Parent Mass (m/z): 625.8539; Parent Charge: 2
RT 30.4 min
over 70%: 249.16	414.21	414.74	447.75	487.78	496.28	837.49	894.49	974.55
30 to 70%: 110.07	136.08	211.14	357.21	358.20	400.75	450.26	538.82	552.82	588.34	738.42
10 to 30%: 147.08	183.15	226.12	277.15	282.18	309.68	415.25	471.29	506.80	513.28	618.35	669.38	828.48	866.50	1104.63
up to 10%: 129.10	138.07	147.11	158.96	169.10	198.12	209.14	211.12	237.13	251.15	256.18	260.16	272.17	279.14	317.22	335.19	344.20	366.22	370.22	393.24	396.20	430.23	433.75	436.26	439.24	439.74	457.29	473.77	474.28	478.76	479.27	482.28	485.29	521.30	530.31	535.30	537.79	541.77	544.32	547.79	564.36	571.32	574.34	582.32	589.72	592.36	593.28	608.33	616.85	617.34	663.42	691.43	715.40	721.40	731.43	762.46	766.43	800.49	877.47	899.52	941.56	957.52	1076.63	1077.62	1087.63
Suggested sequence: YLHVRPQPLAG (almost certain)
Modifications: none; Formula: C58H91N17O14; Explained intensity: 70%; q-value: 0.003; Taxon: Homo sapiens; Cleavage: one end was not made by the enzyme
Peak annotations:
| m/z | ion |
|---|---|
| 110.07 | imm H |
| 136.08 | imm Y |
| 147.08 | y2 |
| 183.15 | int(PL-CO) |
| 198.12 | int(PQ-CO) |
| 209.14 | int(HV-CO) |
| 211.14 | int(PL) |
| 226.12 | int(PQ) |
| 237.13 | int(HV) |
| 249.16 | a2 |
| 251.15 | int(LH) |
| 256.18 | int(VR) |
| 260.16 | y3 |
| 277.15 | b2 |
| 282.18 | int(PLA) |
| 335.19 | b5++ |
| 357.21 | y4 |
| 393.24 | int(HVR) |
| 396.20 | b3-H2O |
| 414.21 | b3 |
| 439.24 | b7-NH3++ |
| 447.75 | b7++ |
| 479.27 | y9-NH3++ |
| 485.29 | a4 |
| 487.78 | y9++ |
| 496.28 | b8++ |
| 513.28 | b4 |
| 544.32 | y10++ |
| 552.82 | b9++ |
| 582.32 | y6 |
| 588.34 | b10++ |
| 616.85 | parent-H2O++ |
| 617.34 | parent-NH3++ |
| 669.38 | b5 |
| 721.40 | y7-NH3 |
| 738.42 | y7 |
| 766.43 | b6 |
| 837.49 | y8 |
| 866.50 | a7 |
| 877.47 | b7-NH3 |
| 894.49 | b7 |
| 957.52 | y9-NH3 |
| 974.55 | y9 |
| 1076.63 | a9 |
| 1087.63 | y10 |
| 1104.63 | b9 |

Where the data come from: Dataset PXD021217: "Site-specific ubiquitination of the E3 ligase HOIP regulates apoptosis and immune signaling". The sample derives from Homo sapiens. The study asks how site-specific ubiquitination of the LUBAC catalytic subunit HOIP regulates TNF-induced NF-kB signalling and apoptosis. For mass spectrometry, Myc-HOIP was expressed in HEK293T cells with or without OTULIN (wild type or catalytically inactive C129A), linear-ubiquitinated proteins were pulled down with a GST-linear TUBE, and gel regions at and above the HOIP band were digested to map HOIP ubiquitination sites. Cleavage enzyme: trypsin. Mass spectrometer Q Exactive, fragmentation HCD.